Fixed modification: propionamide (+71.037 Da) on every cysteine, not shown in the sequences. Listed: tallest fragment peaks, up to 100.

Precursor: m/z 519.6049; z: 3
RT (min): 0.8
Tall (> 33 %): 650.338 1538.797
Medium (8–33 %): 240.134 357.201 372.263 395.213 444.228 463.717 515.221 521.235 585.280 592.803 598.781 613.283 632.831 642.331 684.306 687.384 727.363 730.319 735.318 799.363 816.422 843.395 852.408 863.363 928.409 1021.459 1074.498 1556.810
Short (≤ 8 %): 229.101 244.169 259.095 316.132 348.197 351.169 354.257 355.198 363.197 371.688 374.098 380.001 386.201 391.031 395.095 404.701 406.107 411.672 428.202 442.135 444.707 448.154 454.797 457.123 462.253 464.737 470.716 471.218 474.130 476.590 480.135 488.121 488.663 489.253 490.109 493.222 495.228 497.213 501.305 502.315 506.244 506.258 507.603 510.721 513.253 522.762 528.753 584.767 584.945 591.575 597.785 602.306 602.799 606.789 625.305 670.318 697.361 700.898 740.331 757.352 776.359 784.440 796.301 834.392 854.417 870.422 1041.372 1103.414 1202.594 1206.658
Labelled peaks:
244.17	y2
372.26	y3
501.31	y4
687.38	y5
816.42	y6
1074.50	y8
1202.59	y9
650.34	y10(2+)
476.59	y11(3+)
355.20	b3
870.42	b7
528.75	b8(2+)
592.80	y9-H2O(2+)
240.13	b2-H2O
852.41	b7-H2O
584.77	b9-NH3(2+)
1556.81	prec
444.23	internal WEK
613.28	internal PKEEE
799.36	internal PKEEEW
Candidate: EKPKEEEWEKPK (near certain, 99%)
Modifications: none
Formula: C70H109N17O23
Matched intensity: 32%
Protein match: Serrate RNA effector molecule homolog (SRRT, Q9BXP5)
Protein positions: 394-405
Organism: Homo sapiens
Observed mass: 1555.793 Da
Order not shown by the fragments: P11-K12

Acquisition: Source species: Homo sapiens. The digest was prepared with trypsin. Which instrument? timsTOF Pro.